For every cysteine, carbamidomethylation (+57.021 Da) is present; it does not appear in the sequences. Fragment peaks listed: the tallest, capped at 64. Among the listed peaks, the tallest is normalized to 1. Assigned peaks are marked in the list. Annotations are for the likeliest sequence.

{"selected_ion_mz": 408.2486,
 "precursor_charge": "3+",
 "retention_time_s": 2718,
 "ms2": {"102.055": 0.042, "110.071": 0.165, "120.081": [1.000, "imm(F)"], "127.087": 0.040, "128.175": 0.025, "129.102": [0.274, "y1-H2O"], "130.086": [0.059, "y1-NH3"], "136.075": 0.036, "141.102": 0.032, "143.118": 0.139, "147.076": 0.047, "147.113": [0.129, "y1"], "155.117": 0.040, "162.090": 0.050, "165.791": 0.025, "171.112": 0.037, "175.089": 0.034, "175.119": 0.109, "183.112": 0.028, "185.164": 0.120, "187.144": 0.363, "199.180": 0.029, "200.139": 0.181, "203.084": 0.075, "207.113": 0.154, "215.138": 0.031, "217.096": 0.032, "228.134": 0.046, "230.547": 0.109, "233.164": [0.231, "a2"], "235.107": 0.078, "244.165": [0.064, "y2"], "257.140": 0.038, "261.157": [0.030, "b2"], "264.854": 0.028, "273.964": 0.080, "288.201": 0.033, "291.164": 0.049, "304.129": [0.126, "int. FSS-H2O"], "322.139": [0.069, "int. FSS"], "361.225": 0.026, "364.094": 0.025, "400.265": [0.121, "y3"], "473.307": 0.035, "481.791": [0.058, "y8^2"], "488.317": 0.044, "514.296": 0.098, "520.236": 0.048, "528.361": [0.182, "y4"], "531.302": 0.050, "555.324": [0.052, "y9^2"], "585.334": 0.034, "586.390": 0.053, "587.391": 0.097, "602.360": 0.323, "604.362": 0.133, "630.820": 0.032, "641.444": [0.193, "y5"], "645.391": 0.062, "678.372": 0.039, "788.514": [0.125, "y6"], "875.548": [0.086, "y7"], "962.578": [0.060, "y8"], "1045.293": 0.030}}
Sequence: LFSSFLKRPK
Assignment confidence: 0.99
PTMs: none; Theoretical neutral mass: 1221.7234 Da; Intensity explained: 46%; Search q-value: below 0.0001; Organism: Homo sapiens; Measured neutral mass: 1221.724 Da; Order not shown by the fragments: none

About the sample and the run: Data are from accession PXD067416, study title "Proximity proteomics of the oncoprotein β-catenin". The sample was sourced from Homo sapiens. Sample conditions: strain: HEK293T; material: cells, streptavidin pull-down of biotinylated proteins; treatment: biotin; dose: 500 µM biotin; time: 3 h biotin labelling; medium: DMEM with 10% fetal bovine serum. Digested with trypsin. Instrument = LTQ Orbitrap Velos; fragmentation = HCD.